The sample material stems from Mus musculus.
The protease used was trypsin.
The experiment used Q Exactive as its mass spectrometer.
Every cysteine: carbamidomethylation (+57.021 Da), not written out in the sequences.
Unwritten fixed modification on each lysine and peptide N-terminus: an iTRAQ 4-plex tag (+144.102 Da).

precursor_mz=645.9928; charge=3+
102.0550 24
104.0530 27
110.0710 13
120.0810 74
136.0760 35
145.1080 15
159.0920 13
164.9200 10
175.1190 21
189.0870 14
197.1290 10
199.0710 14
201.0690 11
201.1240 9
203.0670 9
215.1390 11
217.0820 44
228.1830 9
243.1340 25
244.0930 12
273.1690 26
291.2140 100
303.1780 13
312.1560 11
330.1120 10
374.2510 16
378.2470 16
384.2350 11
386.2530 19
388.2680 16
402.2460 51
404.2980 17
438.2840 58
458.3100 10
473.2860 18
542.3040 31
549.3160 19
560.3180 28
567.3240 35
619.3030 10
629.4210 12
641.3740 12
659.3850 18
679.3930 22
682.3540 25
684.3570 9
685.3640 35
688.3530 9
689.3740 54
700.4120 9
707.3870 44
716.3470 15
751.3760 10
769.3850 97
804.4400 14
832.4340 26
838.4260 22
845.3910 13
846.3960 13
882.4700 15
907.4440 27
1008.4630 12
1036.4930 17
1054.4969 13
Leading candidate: QISSFMSEISDEFK (99%)
Molecular formula: C80[13C]6H134N18[15N]2O28S
Calculated monoisotopic mass: 1934.9539 Da
Precursor neutral mass: 1934.957 Da
Residues whose order the peaks leave open: S7-E8
Fragment matches: 291.21 [y(1)] | 438.28 [y(2)] | 567.32 [y(3)] | 682.35 [y(4)] | 769.39 [y(5)] | 882.47 [y(6)] | 273.17 [b(1)] | 386.25 [b(2)] | 473.29 [b(3)] | 560.32 [b(4)] | 707.39 [b(5)] | 838.43 [b(6)] | 1054.50 [b(8)] | 549.32 [y(3)-H2O] | 751.38 [y(5)-H2O] | 542.30 [b(4)-H2O] | 689.37 [b(5)-H2O] | 907.44 [b(7)-H2O] | 1036.49 [b(8)-H2O] | 679.39 [a(5)] | 189.09 [int(SE-CO)] | 199.07 [int(SE-H2O)] | 201.12 [int(IS)] | 203.07 [int(SD)] | 215.14 [int(EI-CO)] | 217.08 [int(SE)] | 243.13 [int(EI)] | 102.06 [immonium E] | 104.05 [immonium M] | 120.08 [immonium F] | 145.11 [cleaved tag]